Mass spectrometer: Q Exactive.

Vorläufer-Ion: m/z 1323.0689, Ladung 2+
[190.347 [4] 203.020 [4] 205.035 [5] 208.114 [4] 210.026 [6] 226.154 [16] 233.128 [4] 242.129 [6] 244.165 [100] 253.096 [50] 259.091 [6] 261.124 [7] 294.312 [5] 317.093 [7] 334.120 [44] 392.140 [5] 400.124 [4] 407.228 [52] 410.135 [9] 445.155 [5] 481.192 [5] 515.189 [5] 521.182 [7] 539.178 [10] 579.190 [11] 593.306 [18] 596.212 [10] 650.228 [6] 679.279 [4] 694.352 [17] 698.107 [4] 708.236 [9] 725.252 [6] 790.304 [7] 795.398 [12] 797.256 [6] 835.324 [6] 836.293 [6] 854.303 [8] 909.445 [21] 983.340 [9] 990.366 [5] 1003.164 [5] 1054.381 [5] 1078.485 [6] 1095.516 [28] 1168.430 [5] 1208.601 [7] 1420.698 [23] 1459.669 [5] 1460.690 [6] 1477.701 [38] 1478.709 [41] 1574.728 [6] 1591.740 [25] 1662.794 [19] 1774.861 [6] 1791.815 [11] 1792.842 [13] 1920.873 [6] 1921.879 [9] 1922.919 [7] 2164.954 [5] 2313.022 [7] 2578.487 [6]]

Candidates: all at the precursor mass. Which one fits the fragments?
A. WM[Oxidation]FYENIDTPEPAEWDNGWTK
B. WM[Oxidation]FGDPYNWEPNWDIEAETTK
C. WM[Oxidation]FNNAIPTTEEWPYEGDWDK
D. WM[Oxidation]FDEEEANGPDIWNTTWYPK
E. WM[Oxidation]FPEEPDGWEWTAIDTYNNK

Option D. Matched b and y ions: 3 for A, 3 for B, 3 for C, 23 for D and 3 for E.

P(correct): 0.98
Fragment matches: [(226.154, "y2-H2O"), (233.128, "int. YP-CO"), (244.165, "y2"), (259.091, "int. EE"), (261.124, "int. YP"), (334.120, "b2"), (392.140, "int. FDE"), (407.228, "y3"), (410.135, "int. M[Oxidation]FD"), (481.192, "b3"), (521.182, "int. FDEE"), (539.178, "int. M[Oxidation]FDE"), (593.306, "y4"), (596.212, "b4"), (694.352, "y5"), (725.252, "b5"), (790.304, "b6-CH4SO"), (795.398, "y6"), (836.293, "b6-H2O"), (854.303, "b6"), (909.445, "y7"), (983.340, "b7"), (990.366, "b8-CH4SO"), (1054.381, "b8"), (1078.485, "y8-NH3"), (1095.516, "y8"), (1168.430, "b9"), (1208.601, "y9"), (1420.698, "y11"), (1459.669, "y12-H2O"), (1460.690, "y12-NH3"), (1477.701, "y12"), (1478.709, "y12 13C"), (1574.728, "y13-NH3"), (1591.740, "y13"), (1662.794, "y14"), (1791.815, "y15"), (1792.842, "y15 13C"), (1920.873, "y16"), (1921.879, "y16 13C"), (2164.954, "y18")]